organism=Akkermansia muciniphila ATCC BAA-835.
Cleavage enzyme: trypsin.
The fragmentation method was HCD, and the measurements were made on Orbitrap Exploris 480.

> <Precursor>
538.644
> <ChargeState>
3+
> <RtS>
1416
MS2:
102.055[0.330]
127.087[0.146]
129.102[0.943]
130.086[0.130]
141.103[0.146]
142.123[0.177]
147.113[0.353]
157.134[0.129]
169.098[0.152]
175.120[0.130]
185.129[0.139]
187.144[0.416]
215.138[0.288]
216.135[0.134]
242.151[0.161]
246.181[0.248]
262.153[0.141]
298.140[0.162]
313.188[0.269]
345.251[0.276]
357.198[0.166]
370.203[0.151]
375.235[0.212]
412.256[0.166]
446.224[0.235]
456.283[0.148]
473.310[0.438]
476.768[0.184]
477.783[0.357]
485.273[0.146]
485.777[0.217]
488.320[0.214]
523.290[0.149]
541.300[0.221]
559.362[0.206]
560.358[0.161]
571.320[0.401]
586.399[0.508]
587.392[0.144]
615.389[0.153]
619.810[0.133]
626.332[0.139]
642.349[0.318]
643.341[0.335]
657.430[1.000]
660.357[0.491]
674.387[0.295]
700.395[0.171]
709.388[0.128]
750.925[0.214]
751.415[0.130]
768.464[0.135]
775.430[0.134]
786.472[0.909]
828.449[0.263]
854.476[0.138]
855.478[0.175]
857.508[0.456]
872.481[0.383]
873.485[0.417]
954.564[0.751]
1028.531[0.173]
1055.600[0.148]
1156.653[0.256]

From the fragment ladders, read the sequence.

For the precursor at m/z 538.644 in charge state 3+, the neutral mass is 1612.910 Da.

From a start of water plus a proton (19.018), the y ions read from the C-terminal end:
y1 147.113: +128.095 = K
y2 246.181: +99.068 = V
y3 345.251: +99.070 = V
y4 473.310: +128.059 = Q
y5 586.399: +113.089 = L/I
y6 657.430: +71.031 = A
y7 786.472: +129.042 = E
y8 857.508: +71.036 = A
y9 954.564: +97.056 = P
y10 1055.600: +101.036 = T
y11 1156.653: +101.053 = T
Whole peptide (MH+) minus the last y ion: 457.26 = an unassigned stretch

Reading the b ions from the N-terminus, with a proton (1.007) as the start:
b2 215.138: +214.131 = possibly L/I + T (order not shown)
b? 660.357: +445.219 = an unassigned stretch
b? 828.449: +168.092 = possibly A + P (order not shown)
b? 1028.531: +200.082 = possibly A + E (order not shown)

b 215.138 plus y 1156.653 differs from the neutral mass plus two protons by 243.13 = possibly D + K, or R + S (order not shown)

So far the sequence reads [214.131 Da][243.13 Da]TTPAEALQVVK, with masses in place of the unread parts. Read L as L or I.

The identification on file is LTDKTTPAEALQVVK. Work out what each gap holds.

Gap 214.131 -> LT (214.132)
Gap 243.13 -> DK (243.122)
Peptide mass: 1612.904 Da (calculated).

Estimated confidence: very high, 99%
Annotation: 147.11: y1 | 246.18: y2 | 345.25: y3 | 473.31: y4 | 586.40: y5 | 657.43: y6 | 786.47: y7 | 857.51: y8 | 954.56: y9 | 477.78: y9^2 | 1055.60: y10 | 1156.65: y11 | 700.40: y13^2 | 750.93: y14^2 | 215.14: b2 | 660.36: b6 | 828.45: b8 | 1028.53: b10 | 129.10: y1-H2O | 130.09: y1-NH3 | 456.28: y4-NH3 | 768.46: y7-H2O | 541.30: b5-H2O | 642.35: b6-H2O | 643.34: b6-NH3 | 370.20: b7-H2O^2 | 626.33: b12-H2O^2 | 187.14: a2 | 141.10: internal PA-CO | 157.13: internal AL-CO | 169.10: internal PA | 185.13: internal AL | 242.15: internal LQ | 298.14: internal PAE | 313.19: internal ALQ | 412.26: internal ALQV | 446.22: internal TDKT | 102.06: Imm-E